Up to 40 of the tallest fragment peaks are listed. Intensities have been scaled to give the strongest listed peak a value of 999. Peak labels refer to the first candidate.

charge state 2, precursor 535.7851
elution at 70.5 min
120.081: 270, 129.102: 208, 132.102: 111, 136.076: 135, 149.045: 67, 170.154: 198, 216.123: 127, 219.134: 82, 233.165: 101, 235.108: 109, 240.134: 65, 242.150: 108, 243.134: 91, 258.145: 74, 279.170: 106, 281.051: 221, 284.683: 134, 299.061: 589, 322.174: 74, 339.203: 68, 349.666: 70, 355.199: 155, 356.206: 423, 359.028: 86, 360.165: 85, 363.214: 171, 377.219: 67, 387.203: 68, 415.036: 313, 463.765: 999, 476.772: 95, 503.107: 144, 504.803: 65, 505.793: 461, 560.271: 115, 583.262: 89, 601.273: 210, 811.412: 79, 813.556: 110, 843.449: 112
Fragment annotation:
- immonium F, 120.08
- y1, 132.10
- y2-H2O, 242.15
- y2-NH3, 243.13
- b6 2+, 349.67
- b5-H2O, 583.26
- b5, 601.27
- b7, 811.41
Likeliest peptide: SHQTFPLQL
P(correct): 90%
Molecular formula: C49H75N13O14 | Calculated monoisotopic mass: 1069.5556 Da | Matched intensity: 15% | Bonds covered: 4 of 8 | Precursor neutral mass: 1069.556 Da

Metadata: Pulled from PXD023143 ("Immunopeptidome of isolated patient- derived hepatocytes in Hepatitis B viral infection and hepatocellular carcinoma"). The sample under study is from Homo sapiens. Experimental condition: extract: HLA-I bound peptides (immunoprecipitation). A protease was not used on the sample before the peptides were measured. How were the spectra acquired? On Orbitrap Fusion Lumos, using HCD.